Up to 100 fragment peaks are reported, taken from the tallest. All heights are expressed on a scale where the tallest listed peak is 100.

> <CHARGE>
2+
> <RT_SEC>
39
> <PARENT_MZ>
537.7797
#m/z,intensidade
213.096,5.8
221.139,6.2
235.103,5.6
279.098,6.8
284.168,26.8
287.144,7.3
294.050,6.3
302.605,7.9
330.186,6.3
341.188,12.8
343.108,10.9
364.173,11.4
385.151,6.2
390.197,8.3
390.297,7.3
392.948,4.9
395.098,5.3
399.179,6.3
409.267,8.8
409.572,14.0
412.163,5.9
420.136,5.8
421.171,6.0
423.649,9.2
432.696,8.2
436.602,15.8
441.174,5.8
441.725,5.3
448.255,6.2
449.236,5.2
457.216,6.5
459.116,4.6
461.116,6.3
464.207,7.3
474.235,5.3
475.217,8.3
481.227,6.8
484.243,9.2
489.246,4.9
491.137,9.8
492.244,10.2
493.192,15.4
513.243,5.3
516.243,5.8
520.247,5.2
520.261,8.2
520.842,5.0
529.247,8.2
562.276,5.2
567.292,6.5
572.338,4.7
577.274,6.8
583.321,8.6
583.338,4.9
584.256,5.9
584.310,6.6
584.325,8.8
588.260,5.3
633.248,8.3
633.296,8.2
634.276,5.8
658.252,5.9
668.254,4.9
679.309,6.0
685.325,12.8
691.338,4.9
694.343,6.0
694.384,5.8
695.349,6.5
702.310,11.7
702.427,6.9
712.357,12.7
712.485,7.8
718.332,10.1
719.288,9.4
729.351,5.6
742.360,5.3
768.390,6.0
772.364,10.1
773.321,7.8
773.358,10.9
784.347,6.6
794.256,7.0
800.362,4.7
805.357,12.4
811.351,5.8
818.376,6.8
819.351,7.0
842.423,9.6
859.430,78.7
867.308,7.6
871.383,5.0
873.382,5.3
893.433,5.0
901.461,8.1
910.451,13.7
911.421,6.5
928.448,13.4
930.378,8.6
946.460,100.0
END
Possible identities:
1. KSFEIEGHK - very strong
PTMs: none; Formula: C48H75N13O15; Monoisotopic mass: 1073.5506 Da; Bond coverage: 7 of 8; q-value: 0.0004; Precursor neutral mass: 1073.545 Da
Marked peaks: 284.17: y_2, 341.19: y_3, 474.24: b_4-H2O, 475.22: b_4-NH3, 492.24: b_4, 583.32: y_5, 694.34: y_6-H2O, 712.36: y_6, 859.43: y_7, 910.45: b_8-H2O, 911.42: b_8-NH3, 928.45: b_8, 946.46: y_8

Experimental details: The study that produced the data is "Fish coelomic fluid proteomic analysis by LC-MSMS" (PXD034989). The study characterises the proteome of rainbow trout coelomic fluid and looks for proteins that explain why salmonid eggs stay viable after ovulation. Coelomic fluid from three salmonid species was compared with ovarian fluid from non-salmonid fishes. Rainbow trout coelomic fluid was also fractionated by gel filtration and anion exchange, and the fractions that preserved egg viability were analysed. Digest: trypsin. The mass spectrometer used for acquisition was timsTOF Pro.